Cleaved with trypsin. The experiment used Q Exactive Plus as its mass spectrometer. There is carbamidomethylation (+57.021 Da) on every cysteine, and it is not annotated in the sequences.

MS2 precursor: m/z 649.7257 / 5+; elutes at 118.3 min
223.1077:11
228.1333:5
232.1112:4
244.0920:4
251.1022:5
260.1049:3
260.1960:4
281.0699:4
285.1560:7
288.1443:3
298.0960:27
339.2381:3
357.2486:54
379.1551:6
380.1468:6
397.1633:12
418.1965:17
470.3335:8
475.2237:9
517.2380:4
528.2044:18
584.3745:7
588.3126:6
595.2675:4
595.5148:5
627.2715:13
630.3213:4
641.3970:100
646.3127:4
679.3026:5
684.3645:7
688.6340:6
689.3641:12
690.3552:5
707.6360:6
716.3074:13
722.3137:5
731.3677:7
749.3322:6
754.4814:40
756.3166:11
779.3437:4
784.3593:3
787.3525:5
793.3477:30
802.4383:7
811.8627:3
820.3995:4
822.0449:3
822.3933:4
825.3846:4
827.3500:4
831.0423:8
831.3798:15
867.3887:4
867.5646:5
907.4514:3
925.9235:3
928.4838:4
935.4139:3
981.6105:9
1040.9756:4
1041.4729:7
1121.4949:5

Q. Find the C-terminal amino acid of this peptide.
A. That is lysine (K).

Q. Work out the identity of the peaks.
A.
228.1333 NL internal
232.1112 CV-CO internal
244.0920 AGD internal
260.1049 CV internal
260.1960 y2
285.1560 LGN internal
298.0960 b2
339.2381 y3-H2O
357.2486 y3
379.1551 b3-H2O
397.1633 b3
470.3335 y4
528.2044 b4
584.3745 y5
627.2715 b5
641.3970 y6
646.3127 p-NH3^5
688.6340 b18^3
722.3137 b19^3
754.4814 y7
756.3166 b6
793.3477 b14^2
827.3500 b7
831.0423 b22^3
831.3798 b22^3 iso1
867.5646 y8
981.6105 y9

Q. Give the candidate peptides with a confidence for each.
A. HCVMVEAAGDRTEEFHGHTVNLLGNLPLK (99%)

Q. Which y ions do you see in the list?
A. y2, y3, y4, y5, y6, y7, y8 and y9.